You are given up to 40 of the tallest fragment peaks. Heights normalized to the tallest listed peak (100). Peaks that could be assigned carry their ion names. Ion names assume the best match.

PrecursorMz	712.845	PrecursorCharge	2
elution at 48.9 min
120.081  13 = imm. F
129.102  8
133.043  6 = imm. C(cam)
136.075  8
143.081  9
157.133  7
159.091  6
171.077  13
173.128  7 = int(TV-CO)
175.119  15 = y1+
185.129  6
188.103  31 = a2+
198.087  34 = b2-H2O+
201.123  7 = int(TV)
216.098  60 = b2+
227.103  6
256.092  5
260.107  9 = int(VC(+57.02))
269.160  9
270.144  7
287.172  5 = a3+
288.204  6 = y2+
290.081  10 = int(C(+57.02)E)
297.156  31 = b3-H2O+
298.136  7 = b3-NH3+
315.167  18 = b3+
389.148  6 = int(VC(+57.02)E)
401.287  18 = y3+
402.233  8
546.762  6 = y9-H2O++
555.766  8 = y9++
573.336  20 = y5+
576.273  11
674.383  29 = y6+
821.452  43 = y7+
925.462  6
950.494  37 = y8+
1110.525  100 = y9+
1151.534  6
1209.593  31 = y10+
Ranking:
1. NTVC(+57.02)EFTGDILR 0.99
Share of listed intensity explained: 83%
From protein: Vacuolar proton pump subunit B (PSYICH_LOCUS592, A0A9P0CH32)

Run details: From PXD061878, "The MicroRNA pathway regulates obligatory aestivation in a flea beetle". The origin of the sample is Psylliodes chrysocephalus. Proteins were cut into peptides with trypsin. Fragmentation by HCD; spectra measured on Q Exactive.